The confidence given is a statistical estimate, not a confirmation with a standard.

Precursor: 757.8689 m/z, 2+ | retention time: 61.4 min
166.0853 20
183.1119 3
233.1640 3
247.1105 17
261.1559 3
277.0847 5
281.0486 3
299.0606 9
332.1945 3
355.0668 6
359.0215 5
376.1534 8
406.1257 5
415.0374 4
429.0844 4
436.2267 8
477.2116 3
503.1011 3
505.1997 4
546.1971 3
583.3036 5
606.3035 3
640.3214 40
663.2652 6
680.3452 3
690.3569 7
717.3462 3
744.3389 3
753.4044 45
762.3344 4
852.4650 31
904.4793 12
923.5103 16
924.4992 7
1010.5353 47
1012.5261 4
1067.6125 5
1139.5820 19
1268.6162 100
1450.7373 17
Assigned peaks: b2-CH4SO 183.11; b2 247.11; M[+15.9949]E internal 277.08; b3 376.15; M[+15.9949]EE internal 406.13; y3 436.23; b4 505.20; y4 583.30; y5 640.32; b6 663.27; y6 753.40; b7 762.33; y7 852.47; y8 923.51; y9 1010.54; y10 1139.58; y11 1268.62
Interpretation: VM[+15.9949]EESAVLGFFNR - 0.99
PTMs: oxidation on M2
Formula: C67H103N17O21S
Calculated monoisotopic mass: 1513.7235 Da
Intensity explained: 73%
Backbone bonds with an ion: 9 of 12
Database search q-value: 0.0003
Source protein: LP03547p (Srlp, Q9VG69)
Position in protein: 167-179

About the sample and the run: Derived from Drosophila melanogaster. Sample details: strain: S2 cells; material: nuclear extract; extract: immunoprecipitation eluate. Peptides were generated by digestion with trypsin. Data acquired on Orbitrap Fusion Lumos.